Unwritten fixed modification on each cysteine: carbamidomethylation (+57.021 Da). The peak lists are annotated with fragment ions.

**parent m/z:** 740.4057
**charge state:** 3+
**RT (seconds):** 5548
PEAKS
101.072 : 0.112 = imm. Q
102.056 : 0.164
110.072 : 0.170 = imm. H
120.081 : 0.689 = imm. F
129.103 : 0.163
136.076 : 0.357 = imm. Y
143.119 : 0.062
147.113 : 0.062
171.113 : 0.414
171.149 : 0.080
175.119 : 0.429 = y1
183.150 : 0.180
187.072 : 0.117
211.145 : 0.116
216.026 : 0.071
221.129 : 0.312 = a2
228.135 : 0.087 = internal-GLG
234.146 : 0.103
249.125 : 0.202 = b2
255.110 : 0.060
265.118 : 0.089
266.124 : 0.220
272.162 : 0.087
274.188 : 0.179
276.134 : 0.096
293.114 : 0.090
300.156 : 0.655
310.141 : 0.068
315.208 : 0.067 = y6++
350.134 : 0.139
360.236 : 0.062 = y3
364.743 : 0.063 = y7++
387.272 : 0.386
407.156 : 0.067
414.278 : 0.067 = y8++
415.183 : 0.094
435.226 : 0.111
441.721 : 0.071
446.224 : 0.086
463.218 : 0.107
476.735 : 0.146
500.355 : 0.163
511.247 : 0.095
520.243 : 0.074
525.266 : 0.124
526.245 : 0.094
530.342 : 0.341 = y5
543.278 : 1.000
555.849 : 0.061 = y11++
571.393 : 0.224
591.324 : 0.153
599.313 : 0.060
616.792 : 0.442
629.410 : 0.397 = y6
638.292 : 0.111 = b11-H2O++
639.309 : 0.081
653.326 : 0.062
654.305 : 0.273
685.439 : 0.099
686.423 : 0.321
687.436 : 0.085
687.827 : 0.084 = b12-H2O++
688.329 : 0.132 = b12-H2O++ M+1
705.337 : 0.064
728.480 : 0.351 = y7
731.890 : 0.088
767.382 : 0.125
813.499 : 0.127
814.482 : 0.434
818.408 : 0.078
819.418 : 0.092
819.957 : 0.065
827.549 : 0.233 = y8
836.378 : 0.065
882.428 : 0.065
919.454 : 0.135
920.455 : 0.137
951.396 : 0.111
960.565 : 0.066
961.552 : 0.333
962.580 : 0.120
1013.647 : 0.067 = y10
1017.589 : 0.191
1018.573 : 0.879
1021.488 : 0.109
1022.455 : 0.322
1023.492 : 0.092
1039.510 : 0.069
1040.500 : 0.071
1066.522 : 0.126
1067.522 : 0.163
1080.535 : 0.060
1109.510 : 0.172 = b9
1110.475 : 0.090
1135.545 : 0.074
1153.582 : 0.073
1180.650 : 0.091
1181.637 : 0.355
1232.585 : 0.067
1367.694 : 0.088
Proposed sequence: TFYGLHQDFPSVVVVGLGKR
Match probability: 90%
Mods: none | Formula: C104H159N27O27 | Calculated mass: 2218.1899 Da | Explained intensity: 27% | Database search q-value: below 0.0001 | Taxon: Mus musculus | Residues the ladder does not order: T1-F2, Y3-F9, S11-V12, G16-L17, G18-K19
Likely co-fragmented peptide: LGEYGFQNAILVR, charge 2, m/z 740.40; its peaks: b2 = 171.113 | y2 = 274.188 | b3 = 300.156 | y3 = 387.272 | b4 = 463.218 | y4 = 500.355 | b5 = 520.243 | y5 = 571.393 | y6 = 685.439 | y7 = 813.499 | y8 = 960.565 | y9 = 1017.589 | y10 = 1180.650

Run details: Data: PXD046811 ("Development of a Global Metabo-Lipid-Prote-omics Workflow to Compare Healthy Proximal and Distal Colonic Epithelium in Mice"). The sample analysed here came from Mus musculus. Sample details: genotype: wild type; health: healthy. Peptides were generated by digestion with trypsin. Acquisition: HCD on Q Exactive HF-X.